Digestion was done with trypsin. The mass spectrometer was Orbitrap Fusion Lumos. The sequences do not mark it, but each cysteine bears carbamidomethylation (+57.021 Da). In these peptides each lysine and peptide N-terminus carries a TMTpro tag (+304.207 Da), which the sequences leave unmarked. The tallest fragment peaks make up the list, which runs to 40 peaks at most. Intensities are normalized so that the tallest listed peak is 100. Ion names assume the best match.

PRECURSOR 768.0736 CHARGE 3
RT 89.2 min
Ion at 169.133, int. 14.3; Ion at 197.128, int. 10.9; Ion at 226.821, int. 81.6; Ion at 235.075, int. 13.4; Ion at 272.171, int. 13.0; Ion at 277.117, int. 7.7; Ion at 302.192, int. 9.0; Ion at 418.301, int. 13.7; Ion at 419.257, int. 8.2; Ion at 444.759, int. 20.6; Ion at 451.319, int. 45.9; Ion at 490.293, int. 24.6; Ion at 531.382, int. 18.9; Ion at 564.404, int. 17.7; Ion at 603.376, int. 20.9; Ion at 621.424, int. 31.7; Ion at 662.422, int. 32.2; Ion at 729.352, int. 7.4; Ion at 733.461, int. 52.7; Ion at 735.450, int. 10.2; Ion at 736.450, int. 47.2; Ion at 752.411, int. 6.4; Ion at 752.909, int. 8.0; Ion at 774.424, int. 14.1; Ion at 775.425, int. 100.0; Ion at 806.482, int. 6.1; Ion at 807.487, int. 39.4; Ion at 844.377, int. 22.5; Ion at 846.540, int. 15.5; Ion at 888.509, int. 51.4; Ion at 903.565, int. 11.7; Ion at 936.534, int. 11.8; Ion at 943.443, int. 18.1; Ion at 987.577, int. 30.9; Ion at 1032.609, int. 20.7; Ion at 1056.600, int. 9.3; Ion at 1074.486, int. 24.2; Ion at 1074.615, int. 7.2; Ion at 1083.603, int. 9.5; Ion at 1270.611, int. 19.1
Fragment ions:
m/z 272.171: y2
m/z 418.301: b1
m/z 531.382: b2
m/z 662.422: b3
m/z 729.352: y6
m/z 733.461: b4
m/z 844.377: y7
m/z 846.540: b5
m/z 903.565: b6
m/z 943.443: y8
m/z 1032.609: b7
m/z 1074.486: y9
m/z 1270.611: y11
Best match: LLMAIGEPVMVDT(fo)AQEPR (strong)
Modified residues: formylation on T13
Calculated mass: 2301.2033 Da
Precursor error: -1.9 ppm
Share of listed intensity explained: 29%
Bonds covered: 12 of 17
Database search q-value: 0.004
Measured neutral mass: 2301.199 Da